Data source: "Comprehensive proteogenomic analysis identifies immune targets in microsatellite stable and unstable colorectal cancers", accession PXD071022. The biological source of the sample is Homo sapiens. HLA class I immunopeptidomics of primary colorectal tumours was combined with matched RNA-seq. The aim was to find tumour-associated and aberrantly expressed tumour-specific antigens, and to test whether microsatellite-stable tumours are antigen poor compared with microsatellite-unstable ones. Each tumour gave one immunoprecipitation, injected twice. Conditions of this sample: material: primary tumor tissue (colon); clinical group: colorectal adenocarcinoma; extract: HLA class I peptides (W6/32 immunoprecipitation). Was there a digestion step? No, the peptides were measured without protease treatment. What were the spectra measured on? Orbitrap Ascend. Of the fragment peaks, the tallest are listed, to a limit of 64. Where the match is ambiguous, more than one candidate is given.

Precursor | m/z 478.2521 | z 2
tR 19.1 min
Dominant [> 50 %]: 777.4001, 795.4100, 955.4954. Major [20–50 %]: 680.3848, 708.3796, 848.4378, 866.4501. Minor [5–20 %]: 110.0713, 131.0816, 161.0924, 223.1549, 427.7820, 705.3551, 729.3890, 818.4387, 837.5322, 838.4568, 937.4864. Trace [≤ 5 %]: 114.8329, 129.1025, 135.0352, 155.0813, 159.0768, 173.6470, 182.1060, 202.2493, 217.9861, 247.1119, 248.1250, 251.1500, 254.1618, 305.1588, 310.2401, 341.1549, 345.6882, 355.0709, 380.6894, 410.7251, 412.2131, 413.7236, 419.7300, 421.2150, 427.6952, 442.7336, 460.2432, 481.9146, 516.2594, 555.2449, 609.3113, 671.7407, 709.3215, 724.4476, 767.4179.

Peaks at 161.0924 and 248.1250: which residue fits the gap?
Gap 87.0326: serine (S), residue mass 87.0320.

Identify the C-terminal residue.
The residue is alanine (A).

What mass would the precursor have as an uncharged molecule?
The value is 954.490 Da, the product of (m/z − 1.00728) and 2.

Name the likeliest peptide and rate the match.
HIRDSVSAA - confident, 99%

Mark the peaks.
110.0713  H immonium
131.0816  int SA-CO
159.0768  int SA
161.0924  y2
223.1549  a2
248.1250  y3
251.1500  b2
305.1588  b5 2+
345.6882  b6-H2O 2+
609.3113  b5
680.3848  a6
705.3551  y7
708.3796  b6
767.4179  a7
777.4001  b7-H2O
795.4100  b7
818.4387  y8
838.4568  a8
848.4378  b8-H2O
866.4501  b8
955.4954  precursor